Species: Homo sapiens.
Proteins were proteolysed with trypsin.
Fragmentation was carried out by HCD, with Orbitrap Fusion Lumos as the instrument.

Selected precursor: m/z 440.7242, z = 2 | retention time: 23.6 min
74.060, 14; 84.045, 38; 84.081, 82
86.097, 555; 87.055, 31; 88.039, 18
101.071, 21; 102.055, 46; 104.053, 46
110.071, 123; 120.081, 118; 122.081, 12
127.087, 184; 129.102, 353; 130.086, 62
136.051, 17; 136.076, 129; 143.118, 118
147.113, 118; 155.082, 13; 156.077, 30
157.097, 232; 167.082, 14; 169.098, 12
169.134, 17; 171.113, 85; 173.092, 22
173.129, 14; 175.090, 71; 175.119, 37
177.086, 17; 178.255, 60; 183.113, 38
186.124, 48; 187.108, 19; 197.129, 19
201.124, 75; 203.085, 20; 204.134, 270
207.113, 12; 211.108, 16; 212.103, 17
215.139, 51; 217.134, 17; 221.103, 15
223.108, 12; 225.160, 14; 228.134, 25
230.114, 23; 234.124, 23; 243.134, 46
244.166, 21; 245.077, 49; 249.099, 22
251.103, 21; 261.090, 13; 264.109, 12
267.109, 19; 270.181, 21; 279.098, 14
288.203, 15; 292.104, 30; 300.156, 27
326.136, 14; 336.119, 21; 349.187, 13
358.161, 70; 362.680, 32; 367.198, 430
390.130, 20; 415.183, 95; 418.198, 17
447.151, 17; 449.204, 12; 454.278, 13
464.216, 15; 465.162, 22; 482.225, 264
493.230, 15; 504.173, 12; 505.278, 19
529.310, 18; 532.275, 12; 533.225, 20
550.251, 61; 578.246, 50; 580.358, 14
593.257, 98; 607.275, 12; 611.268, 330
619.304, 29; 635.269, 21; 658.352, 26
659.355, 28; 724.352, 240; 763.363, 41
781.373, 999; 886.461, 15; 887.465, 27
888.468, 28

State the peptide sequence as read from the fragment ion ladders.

Given a precursor m/z of 440.7242 and a charge of 2+, the neutral mass equals 879.434 Da.

The y-ion series, read from the C-terminus, with a start of 19.018 (water plus a proton):
y1 147.113: +128.095 = K
y2 204.134: +57.021 = G
y3 367.198: +163.064 = Y
y4 482.225: +115.027 = D
y5 611.268: +129.043 = E
y6 724.352: +113.084 = L/I
y7 781.373: +57.021 = G
Between the last y ion and the whole peptide (MH+): 99.07 = V

Stepping through the b ions from the N-terminus, beginning from a proton (1.007):
b 157.097: +156.090 = tentatively R, or G + V, order unknown
b 270.181: +113.084 = L/I

Peptide match VGLEDYGK; calc. mass 879.434 Da. Caveat: nothing in these steps tells L from I.

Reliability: 0.99
Peaks accounted for:
y7: 781.373
Imm-L/I: 86.097
y3: 367.198
a2: 129.102
y5: 611.268
y2: 204.134
y4: 482.225
y6: 724.352
b2: 157.097
Imm-Y: 136.076
y1: 147.113
internal-GL-CO: 143.118
y5-H2O: 593.257
internal-GLED: 415.183
internal-GL: 171.113
Imm-K-NH3: 84.081
internal-LED: 358.161
y1-NH3: 130.086
internal-LE-CO: 215.139
internal-ED: 245.077
y2-H2O: 186.124
Imm-E: 102.055
internal-LE: 243.134
y7-H2O: 763.363
Imm-E-H2O: 84.045
y6^2: 362.680
internal-GLE: 300.156
internal-EDYG: 465.162
b3: 270.181
internal-DY-CO: 251.103
internal-DYG: 336.119
y2-NH3: 187.108
Imm-D: 88.039
y4-H2O: 464.216
internal-DY: 279.098
y3-H2O: 349.187